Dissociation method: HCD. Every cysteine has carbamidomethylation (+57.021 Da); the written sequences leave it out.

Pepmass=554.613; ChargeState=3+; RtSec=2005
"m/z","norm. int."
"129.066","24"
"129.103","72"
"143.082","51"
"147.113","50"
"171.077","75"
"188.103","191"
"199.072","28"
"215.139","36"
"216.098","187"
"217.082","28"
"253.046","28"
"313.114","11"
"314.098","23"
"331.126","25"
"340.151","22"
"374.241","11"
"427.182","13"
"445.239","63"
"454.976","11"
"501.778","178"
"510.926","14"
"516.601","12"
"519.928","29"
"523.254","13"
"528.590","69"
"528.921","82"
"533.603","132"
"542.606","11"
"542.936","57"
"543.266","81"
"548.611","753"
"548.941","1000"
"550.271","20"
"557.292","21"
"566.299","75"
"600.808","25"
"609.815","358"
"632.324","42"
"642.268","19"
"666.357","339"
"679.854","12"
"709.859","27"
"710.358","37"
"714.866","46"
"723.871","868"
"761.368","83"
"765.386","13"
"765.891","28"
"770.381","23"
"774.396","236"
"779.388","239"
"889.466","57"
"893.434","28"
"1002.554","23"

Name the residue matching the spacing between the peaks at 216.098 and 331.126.
With a residue mass of 115.027, aspartate (D) matches the gap of 115.028.

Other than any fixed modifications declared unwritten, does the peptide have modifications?
Negative.

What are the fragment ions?
- y(1), 147.11
- y(3), 374.24
- y(5), 632.32
- y(6), 761.37
- y(7), 889.47
- y(7) 2+, 445.24
- y(8), 1002.55
- y(8) 2+, 501.78
- y(9) 2+, 566.30
- y(10) 2+, 609.82
- y(11) 2+, 666.36
- y(12) 2+, 723.87
- y(13) 2+, 774.40
- y(13) 3+, 516.60
- b(2), 216.10
- b(3), 331.13
- y(1)-H2O, 129.10
- y(9)-H2O 2+, 557.29
- y(10)-H2O 2+, 600.81
- y(12)-H2O 2+, 714.87
- y(13)-H2O 2+, 765.39
- b(2)-NH3, 199.07
- b(3)-H2O, 313.11
- b(3)-NH3, 314.10
- b(4)-NH3, 427.18
- a(2), 188.10
- prec-H2O 3+, 548.61
- prec-NH3 3+, 548.94
- internal TD, 217.08

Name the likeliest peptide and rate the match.
NTDLSEIKEEEQVK
Conf.: 0.99
Alternative assignments: none in contention